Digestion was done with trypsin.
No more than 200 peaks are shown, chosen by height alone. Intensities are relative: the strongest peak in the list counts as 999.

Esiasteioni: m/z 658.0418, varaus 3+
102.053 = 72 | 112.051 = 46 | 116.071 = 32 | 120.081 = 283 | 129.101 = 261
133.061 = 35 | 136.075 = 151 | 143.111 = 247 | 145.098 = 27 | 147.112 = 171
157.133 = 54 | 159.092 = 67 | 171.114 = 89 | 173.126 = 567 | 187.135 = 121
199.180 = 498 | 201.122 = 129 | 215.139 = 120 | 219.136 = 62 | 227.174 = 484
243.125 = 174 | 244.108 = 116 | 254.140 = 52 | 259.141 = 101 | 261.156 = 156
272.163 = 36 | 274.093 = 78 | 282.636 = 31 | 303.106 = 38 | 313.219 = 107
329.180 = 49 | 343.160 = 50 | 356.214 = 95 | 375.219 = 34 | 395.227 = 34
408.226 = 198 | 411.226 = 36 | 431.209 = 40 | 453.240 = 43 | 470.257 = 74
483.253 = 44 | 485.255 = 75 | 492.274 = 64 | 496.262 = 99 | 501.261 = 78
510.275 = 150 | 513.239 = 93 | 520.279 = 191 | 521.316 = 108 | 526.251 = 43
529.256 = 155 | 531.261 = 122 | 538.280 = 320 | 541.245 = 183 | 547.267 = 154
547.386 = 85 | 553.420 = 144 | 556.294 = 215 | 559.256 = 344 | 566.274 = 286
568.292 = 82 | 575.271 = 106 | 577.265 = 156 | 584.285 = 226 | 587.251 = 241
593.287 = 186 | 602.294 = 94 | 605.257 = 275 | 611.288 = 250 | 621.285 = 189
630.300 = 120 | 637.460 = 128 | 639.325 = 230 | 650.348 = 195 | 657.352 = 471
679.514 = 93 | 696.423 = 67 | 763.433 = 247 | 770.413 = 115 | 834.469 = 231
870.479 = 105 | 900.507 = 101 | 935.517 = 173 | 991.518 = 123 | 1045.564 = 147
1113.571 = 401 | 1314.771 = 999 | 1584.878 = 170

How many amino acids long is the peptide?
17 amino acid residues.

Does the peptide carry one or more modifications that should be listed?
Modifications to report: none.

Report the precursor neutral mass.
Applying (m/z − 1.00728) × 3 yields 1971.104 Da.

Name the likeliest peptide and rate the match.
ILLLENVNQTAIEIFNK
Certainty: 0.99

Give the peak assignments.
147.112 [y1]; 261.156 [y2]; 408.226 [y3]; 650.348 [y5]; 763.433 [y6]; 834.469 [y7]; 935.517 [y8]; 227.174 [b2]; 696.423 [b6]; 129.101 [y1-H2O]; 1045.564 [y9-H2O]; 199.180 [a2]; 343.160 [int(ENV)]; 356.214 [int(LLE)]; 470.257 [int(LLEN)]; 102.053 [E immonium]; 120.081 [F immonium]

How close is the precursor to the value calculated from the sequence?
The theoretical value, m/z 658.0420, yields a relative error of -0.3 ppm.

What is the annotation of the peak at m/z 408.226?
At m/z 408.226: y3, corresponding to the last 3 residues (FNK), charge 1+.

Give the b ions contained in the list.
b2 and b6.